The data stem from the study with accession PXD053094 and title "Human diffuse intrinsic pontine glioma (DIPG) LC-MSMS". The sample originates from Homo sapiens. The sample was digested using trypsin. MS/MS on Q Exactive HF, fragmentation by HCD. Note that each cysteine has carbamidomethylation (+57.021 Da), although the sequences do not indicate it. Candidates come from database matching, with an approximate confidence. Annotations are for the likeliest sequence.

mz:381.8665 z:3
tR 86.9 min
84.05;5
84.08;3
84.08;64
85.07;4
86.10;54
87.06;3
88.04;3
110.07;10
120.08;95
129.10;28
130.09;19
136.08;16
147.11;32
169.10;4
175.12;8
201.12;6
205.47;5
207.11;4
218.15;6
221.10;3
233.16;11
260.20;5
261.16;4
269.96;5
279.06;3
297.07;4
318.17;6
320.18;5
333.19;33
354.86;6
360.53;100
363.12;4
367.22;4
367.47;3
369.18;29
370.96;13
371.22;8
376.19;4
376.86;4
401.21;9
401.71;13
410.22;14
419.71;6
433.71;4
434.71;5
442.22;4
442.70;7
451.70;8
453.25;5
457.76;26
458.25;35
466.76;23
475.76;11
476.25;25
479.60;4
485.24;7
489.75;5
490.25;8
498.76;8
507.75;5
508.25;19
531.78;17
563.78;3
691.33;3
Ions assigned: nothing assigned
ID: no confident match
Neutral mass: 1142.578 Da